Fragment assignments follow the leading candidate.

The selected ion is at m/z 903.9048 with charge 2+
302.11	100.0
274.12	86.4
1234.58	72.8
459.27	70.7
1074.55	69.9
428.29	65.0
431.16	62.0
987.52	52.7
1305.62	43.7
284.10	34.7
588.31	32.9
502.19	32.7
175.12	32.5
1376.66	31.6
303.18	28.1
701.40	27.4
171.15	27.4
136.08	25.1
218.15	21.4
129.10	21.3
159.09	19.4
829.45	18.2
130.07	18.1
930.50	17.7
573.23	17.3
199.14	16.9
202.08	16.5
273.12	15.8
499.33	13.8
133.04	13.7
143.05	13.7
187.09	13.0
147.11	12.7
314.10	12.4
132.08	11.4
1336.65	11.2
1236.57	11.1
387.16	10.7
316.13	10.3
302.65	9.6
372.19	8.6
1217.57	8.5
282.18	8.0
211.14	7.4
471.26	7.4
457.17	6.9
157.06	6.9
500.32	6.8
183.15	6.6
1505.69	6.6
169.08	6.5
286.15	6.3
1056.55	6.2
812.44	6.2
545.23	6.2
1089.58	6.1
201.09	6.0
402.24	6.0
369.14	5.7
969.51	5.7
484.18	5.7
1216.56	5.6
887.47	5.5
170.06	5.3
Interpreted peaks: {"175.12": "y1 +R", "303.18": "y2 +Q", "402.24": "y3 +V", "459.27": "y4 +G", "588.31": "y5 +E", "701.40": "y6 +L", "829.45": "y7 +Q", "930.50": "y8 +T", "987.52": "y9 +G", "1074.55": "y10 +S", "1234.58": "y11 +C[Carbamidomethyl]", "1305.62": "y12 +A", "1376.66": "y13 +A", "1505.69": "y14 +E", "302.11": "b2 +DW", "431.16": "b3 +E", "502.19": "b4 +A", "573.23": "b5 +A", "286.15": "y2-NH3", "969.51": "y9-H2O", "1056.55": "y10-H2O", "284.10": "b2-H2O", "484.18": "b4-H2O", "274.12": "a2", "545.23": "a5", "201.09": "int(EA)", "316.13": "int(WE)", "133.04": "C(cam) immonium", "159.09": "W immonium"}
Putative peptide: DWEAAC[Carbamidomethyl]SGTQLEGVQR (99%)
Molecular formula: C74H115N23O28S | Theoretical neutral mass: 1805.8003 Da | Precursor error: -2.9 ppm | Matched intensity: 67% | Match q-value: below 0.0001 | From protein: Epimerase family protein sdr39u1 (EmuJ_000708500, A0A068Y435) | Organism: Echinococcus multilocularis

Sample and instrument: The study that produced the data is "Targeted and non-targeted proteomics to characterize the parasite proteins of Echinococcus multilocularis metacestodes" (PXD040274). Taxon: Echinococcus multilocularis. Experimental condition: material: metacestode vesicle tissue; method: nanoLC C18, Q Exactive, data-dependent label-free. Protease: trypsin. Ions fragmented via HCD.